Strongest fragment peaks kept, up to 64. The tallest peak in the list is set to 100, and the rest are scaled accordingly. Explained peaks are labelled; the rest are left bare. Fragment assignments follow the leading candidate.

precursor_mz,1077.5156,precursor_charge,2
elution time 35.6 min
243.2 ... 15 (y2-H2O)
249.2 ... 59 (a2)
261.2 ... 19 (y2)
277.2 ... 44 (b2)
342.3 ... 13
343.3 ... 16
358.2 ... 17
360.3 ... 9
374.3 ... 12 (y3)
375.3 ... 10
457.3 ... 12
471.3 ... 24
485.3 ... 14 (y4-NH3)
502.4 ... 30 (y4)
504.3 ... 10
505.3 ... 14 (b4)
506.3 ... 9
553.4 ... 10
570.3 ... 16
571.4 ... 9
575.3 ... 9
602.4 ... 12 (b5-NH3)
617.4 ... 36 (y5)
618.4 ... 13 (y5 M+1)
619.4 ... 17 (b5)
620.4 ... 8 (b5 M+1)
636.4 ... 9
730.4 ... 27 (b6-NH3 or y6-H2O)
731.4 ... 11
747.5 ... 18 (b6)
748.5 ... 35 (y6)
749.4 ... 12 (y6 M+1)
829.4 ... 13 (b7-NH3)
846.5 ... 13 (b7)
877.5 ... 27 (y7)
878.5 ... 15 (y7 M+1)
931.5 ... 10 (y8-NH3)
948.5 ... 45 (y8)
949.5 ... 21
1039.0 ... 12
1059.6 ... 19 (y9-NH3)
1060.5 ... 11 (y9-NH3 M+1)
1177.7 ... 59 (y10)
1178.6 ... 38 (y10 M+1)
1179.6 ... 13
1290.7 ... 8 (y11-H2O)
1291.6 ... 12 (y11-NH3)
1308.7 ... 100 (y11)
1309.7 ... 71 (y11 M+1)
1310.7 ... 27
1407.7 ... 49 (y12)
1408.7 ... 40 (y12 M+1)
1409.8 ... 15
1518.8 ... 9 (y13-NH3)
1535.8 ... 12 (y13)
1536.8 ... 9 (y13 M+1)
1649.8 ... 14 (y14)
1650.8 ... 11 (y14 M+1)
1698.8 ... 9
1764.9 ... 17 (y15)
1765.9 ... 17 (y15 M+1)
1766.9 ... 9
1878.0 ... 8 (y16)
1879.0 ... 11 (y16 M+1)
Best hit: YILDNQVMTQAEMDQLNK [confident]
Modifications: none
Molecular formula: C91H148N24O32S2
Intensity explained: 78%
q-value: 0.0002
Neutral mass: 2153.017 Da

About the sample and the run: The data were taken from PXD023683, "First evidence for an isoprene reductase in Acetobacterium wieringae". Sample conditions: organism: enrichment culture (Acetobacterium wieringae and Comamonas sp.); material: cells; medium: H2/bicarbonate minimal medium; treatment: no isoprene; time: 10 days. The digest was prepared with trypsin. Precursors were fragmented using HCD; instrument: Orbitrap Fusion Lumos. MS2 resolution: low (0.5 m/z tolerance).